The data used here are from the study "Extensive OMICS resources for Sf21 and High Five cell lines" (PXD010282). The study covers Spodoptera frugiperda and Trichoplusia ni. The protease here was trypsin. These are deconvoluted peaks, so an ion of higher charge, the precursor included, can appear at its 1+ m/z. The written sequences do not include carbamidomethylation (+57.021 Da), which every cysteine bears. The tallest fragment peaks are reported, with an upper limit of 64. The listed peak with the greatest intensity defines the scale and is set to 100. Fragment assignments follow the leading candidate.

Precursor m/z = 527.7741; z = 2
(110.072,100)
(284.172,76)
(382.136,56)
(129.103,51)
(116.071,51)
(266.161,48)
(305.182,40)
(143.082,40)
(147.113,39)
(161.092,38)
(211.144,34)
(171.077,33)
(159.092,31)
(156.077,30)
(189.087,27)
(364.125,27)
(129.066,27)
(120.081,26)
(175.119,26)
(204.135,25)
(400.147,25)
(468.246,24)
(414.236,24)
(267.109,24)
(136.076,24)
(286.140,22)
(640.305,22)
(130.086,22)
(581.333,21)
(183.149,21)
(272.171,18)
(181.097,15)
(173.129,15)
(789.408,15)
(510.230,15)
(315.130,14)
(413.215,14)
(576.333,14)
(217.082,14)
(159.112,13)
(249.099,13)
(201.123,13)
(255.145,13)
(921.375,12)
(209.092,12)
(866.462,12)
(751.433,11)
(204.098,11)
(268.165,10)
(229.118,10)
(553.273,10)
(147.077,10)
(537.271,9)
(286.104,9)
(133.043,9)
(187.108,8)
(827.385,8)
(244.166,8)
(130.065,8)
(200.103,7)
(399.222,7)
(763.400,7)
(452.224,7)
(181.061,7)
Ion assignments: y(1) +K 147.113, y(2) +G 204.135, y(3) +T 305.182, y(4) +Y 468.246, y(5) +L 581.333, y(7) +GI 751.433, y(8) +D 866.462, b(2) +ST 189.087, y(1)-H2O 129.103, y(1)-NH3 130.086, y(2)-NH3 187.108, b(2)-H2O 171.077, b(3)-H2O 286.104, a(2) 161.092, internal DGI 286.140, internal DGIL 399.222, Imm-Y 136.076
Proposed peptide: STDGILYTGK
P(correct): 99%
Modifications: none; Chemical formula: C46H75N11O17; Calculated monoisotopic mass: 1053.5342 Da; Precursor mass error: -0.6 ppm; Backbone bonds with an ion: 7 of 9; Measured neutral mass: 1053.534 Da